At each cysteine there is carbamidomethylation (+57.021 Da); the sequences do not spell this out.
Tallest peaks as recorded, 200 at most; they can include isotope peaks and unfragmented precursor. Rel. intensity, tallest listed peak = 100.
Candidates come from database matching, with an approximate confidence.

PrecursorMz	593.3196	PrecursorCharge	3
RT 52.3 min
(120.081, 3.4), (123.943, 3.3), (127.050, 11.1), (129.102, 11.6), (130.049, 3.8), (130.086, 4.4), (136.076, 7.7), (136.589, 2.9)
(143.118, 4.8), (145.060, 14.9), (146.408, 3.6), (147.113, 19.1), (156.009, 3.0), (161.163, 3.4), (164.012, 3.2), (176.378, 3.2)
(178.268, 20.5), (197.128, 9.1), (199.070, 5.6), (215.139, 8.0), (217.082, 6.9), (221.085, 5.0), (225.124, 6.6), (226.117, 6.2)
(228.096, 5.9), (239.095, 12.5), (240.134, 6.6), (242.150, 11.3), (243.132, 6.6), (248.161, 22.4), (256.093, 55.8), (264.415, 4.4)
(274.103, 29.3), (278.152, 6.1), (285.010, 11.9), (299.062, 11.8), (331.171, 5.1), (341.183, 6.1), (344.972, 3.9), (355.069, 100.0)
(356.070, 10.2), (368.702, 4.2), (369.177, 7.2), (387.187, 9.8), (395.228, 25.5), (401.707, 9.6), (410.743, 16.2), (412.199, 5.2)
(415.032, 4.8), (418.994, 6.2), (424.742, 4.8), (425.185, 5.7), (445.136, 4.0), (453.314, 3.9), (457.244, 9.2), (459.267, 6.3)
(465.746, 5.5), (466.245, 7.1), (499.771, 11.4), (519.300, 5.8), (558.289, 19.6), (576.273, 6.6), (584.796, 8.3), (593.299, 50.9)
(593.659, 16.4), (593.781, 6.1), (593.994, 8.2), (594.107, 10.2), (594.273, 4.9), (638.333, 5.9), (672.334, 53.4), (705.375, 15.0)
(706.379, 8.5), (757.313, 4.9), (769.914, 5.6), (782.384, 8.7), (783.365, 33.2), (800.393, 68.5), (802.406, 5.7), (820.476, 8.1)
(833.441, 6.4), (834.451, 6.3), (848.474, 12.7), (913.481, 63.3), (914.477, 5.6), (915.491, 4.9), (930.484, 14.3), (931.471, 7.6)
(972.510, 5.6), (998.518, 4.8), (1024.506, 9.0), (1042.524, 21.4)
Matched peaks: y1 at 147.113, y5 at 705.375, y7 at 930.484, b7 at 848.474, y1-H2O at 129.102, y5 13C at 706.379, a7 at 820.476, b2 at 240.134, y6 at 833.441, y6 13C at 834.451, y2 at 278.152, b5 at 638.333, y4 at 519.300, y12 2+ at 769.914, y7 2+ at 465.746, b7 2+ at 424.742, y1-NH3 at 130.086
Best candidate: (-17.03)-QKQNRPIPQWIQMK
Confidence: 90%
Runners-up: -
Mods: cyclisation to pyroglutamate on the N-terminus
Molecular formula: C80H128N24O20S
Precursor error: -4.9 ppm
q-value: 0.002
Species: Mus musculus
Order not fixed by the main ion series: Q1-K2, Q3-R5, P6-I7, I11-Q12

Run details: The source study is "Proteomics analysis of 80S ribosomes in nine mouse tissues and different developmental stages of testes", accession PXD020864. The sample comes from Mus musculus. Sample conditions: material: testis; time: adult; extract: 80S ribosome (monosome) proteins. Peptides were generated by digestion with trypsin. The instrument in this experiment was Orbitrap Fusion Lumos; ions were fragmented by HCD.